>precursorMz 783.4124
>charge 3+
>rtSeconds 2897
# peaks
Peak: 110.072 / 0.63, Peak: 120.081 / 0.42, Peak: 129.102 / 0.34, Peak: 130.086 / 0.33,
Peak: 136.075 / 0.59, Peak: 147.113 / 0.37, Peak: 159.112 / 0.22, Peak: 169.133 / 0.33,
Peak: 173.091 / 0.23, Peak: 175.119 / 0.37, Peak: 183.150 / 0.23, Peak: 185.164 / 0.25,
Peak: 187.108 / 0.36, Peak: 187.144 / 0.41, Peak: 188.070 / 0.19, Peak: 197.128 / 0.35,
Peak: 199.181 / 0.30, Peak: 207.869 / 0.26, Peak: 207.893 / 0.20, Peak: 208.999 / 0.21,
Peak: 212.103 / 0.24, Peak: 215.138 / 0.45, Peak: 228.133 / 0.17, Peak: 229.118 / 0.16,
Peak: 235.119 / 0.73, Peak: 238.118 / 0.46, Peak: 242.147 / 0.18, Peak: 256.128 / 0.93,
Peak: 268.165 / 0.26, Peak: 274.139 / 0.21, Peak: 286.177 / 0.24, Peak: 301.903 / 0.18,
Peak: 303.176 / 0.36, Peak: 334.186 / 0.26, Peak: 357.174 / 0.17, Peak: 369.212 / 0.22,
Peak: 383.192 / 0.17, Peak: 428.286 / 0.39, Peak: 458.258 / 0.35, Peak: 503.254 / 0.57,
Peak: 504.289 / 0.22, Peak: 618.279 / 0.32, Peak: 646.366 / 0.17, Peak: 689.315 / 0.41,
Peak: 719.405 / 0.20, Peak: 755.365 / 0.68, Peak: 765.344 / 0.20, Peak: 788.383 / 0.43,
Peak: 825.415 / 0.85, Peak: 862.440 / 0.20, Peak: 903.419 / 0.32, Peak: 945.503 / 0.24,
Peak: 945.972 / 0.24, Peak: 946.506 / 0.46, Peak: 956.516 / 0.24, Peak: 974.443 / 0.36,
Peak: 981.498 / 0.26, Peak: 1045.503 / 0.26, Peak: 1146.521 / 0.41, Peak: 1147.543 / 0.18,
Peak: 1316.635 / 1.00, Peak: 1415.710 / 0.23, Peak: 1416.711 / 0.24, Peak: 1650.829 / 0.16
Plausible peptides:
* ATTLAAGLPHVGLTAADVADAEQR: 99%
Mods: none | Molecular formula: C100H166N30O35 | Calculated monoisotopic mass: 2347.2132 Da | Error: +0.9 ppm | Matched intensity: 58% | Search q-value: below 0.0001 | Neutral mass: 2347.215 Da | Stretches of unproven order: A1-T2, A6-L8, P9-H10, G12-L13, A21-E22
Marked peaks:
y13: 1316.64
b3-H2O: 256.13
y16++: 825.42
PH internal: 235.12
immonium H: 110.07
y4: 503.25
TL internal: 215.14
y7: 788.38
TL-CO internal: 187.14
y11: 1146.52
y6: 689.32
y1: 175.12
y2: 303.18
y9: 974.44
b5: 458.26
TL-H2O internal: 197.13
y8: 903.42
y5: 618.28
GLP internal: 268.17
PHV internal: 334.19
y10: 1045.50
y20++: 981.50
y14 isotope: 1416.71
y19++: 945.97
TLA internal: 286.18
y14: 1415.71
b2: 173.09
PHVGL internal: 504.29
b4-H2O: 369.21
b3: 274.14
AGL internal: 242.15
AADV internal: 357.17

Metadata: The digesting enzyme was trypsin. Acquisition details: instrument Q Exactive, fragmentation HCD.